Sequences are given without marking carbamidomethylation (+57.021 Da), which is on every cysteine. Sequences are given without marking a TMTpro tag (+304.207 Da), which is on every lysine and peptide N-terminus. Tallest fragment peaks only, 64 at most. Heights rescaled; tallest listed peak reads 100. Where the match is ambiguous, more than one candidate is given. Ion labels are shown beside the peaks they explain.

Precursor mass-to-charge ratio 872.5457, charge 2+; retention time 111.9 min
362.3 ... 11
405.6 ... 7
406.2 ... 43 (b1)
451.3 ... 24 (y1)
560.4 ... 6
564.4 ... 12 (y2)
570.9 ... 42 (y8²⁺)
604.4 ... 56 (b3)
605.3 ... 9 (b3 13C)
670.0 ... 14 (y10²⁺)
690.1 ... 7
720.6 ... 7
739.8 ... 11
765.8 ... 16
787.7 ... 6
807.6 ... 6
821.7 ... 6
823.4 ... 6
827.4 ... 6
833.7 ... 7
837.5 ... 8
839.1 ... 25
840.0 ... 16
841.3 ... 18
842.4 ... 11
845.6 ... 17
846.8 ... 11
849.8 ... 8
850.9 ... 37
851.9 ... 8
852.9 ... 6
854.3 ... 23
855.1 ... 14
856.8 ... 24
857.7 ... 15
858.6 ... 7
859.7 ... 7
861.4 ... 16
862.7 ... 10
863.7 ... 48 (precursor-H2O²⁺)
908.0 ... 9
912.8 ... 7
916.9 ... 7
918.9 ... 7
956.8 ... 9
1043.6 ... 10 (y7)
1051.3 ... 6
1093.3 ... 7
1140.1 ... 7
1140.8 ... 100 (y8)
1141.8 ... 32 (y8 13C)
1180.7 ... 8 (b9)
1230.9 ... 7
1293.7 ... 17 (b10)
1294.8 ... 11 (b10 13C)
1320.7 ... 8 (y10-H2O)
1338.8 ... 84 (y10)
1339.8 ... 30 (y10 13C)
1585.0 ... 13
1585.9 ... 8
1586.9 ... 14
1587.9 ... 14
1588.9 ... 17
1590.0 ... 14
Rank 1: TPTPPAPTLLK
Estimated probability: 0.98
Other candidates: n/a
Mods: only the fixed ones; Elemental formula: C69[13C]14H140N14[15N]4O21; Theoretical neutral mass: 1743.0792 Da; Error: -1.3 ppm; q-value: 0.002; Protein match: Nuclear receptor coactivator 6 (NCOA6, Q14686); Residues: 1878-1888; Protein's organism: Homo sapiens; Neutral mass: 1743.077 Da

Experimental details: The origin of the sample is Homo sapiens. Experimental condition: strain: HEK293A; material: cells; extract: streptavidin pulldown of biotinylated proteins; multiplexed conditions: Galphaq(Q209L)-TurboID, Galphaq(wild type)-TurboID, TurboID-CaaX control. Digestion protease: trypsin. The instrument in this experiment was Orbitrap Fusion; ions were fragmented by CID. Expect fragment mass errors of up to 0.5 m/z.